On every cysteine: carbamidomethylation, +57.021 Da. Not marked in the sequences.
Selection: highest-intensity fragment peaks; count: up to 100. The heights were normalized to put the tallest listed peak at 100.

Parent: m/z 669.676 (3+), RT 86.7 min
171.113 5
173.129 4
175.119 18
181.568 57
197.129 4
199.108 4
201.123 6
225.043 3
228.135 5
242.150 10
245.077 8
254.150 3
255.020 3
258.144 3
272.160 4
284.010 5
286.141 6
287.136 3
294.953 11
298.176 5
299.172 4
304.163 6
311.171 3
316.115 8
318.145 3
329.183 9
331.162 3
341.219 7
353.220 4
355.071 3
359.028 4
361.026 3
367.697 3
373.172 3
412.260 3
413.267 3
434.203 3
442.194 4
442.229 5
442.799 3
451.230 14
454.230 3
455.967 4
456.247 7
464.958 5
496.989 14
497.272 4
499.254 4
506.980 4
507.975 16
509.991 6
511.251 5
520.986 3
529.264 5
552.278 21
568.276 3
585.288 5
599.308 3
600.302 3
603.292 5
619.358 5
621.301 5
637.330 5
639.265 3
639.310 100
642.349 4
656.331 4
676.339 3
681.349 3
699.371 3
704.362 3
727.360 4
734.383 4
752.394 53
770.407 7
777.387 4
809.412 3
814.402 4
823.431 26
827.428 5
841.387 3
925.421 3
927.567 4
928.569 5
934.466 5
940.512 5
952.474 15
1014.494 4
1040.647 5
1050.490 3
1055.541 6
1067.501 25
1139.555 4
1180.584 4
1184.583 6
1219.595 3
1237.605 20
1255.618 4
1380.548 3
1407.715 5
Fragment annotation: 175.12 y1 +R, 304.16 y2 +E, 451.23 y3 +F, 552.28 y4 +T, 639.31 y5 +S, 752.39 y6 +L, 823.43 y7 +A, 952.47 y8 +E, 1067.50 y9 +D, 1180.58 y10 +L, 1237.61 y11 +G, 242.15 b3 +GAL, 329.18 b4 +S, 599.31 b7 +NGV, 770.41 b8 +K[Carbamyl], 827.43 b9 +G, 940.51 b10 +L, 1055.54 b11 +D, 1184.58 b12 +E, 1255.62 b13 +A, 287.14 y2-NH3, 434.20 y3-NH3, 621.30 y5-H2O, 734.38 y6-H2O, 367.70 y6-H2O++, 934.47 y8-H2O, 1219.60 y11-H2O, 311.17 b4-H2O, 676.34 b14-NH3++, 171.11 internal GL, 173.13 internal LS-CO, 201.12 internal LS, 245.08 internal DE, 254.15 internal ALS-H2O, 272.16 internal ALS, 286.14 internal GLD, 316.12 internal DEA
Sequence: GALSNGVK[Carbamyl]GLDEALSTFER (good, 90%)
PTMs: carbamylation on K8 | Chemical formula: C85H139N25O31 | Monoisotopic mass: 2006.0069 Da | Matched intensity: 57% | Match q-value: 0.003 | Source protein: Serine/threonine-protein phosphatase 2B catalytic subunit A2 (CMP2, P14747) | Protein positions: 543-561 | Organism: Saccharomyces cerevisiae | Measured neutral mass: 2006.006 Da | Residues whose order the peaks leave open: G1-L3, N5-V7

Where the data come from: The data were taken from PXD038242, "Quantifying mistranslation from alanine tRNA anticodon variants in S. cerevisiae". This one is from Saccharomyces cerevisiae. Sample details: material: cells; medium: medium lacking leucine and uracil. The protease used was trypsin. Instrument: Orbitrap Eclipse, HCD.